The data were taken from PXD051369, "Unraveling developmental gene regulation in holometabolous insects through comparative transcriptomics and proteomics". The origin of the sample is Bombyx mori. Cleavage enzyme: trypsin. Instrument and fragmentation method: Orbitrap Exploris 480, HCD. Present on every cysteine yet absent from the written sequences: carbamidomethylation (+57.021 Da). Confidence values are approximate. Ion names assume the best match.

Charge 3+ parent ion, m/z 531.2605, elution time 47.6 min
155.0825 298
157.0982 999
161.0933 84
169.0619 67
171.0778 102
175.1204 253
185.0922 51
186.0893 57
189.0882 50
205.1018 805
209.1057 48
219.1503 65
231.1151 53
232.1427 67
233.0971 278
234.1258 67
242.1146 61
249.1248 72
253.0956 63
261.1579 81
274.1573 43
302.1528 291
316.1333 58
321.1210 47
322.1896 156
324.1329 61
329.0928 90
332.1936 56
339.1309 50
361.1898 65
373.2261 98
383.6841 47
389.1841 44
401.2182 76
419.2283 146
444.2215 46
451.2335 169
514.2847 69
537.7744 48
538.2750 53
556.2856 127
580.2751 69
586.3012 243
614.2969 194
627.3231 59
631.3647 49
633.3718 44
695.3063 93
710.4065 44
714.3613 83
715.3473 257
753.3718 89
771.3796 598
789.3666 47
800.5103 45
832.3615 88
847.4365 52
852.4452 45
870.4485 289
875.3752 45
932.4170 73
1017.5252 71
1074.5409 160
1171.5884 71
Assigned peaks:
261.1579 y3 +GGK
332.1936 y4 +A
419.2283 y5 +S
556.2856 y6 +H
627.3231 y7 +A
714.3613 y8 +S
771.3796 y9 +G
870.4485 y10 +V
1017.5252 y11 +F
1074.5409 y12 +G
537.7744 y12²⁺
1171.5884 y13 +P
586.3012 y13²⁺
233.0971 b2 +TM
401.2182 y5-H2O
538.2750 y6-H2O
753.3718 y9-H2O
852.4452 y10-H2O
316.1333 b3-H2O
205.1018 a2
155.0825 int. PG
157.0982 int. VG
161.0933 int. TS-CO
171.0778 int. TS-H2O
185.0922 int. SP
186.0893 int. AGG
189.0882 int. TS
209.1057 int. AH
242.1146 int. SPG
302.1528 int. PGF
361.1898 int. GFVG
389.1841 int. SPGF
Rank 1: TMTSPGFVGSAHSAGGK
Confidence: 0.99
Mods: none | Molecular formula: C67H106N20O23S | Monoisotopic mass: 1590.7460 Da | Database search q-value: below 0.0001 | Protein: phosphoglucomutase (alpha-D-glucose-1,6-bisphosphate-dependent) (A0A8R2ANZ7) | Location: 447-463 | Protein's organism: Bombyx mori | Observed mass: 1590.760 Da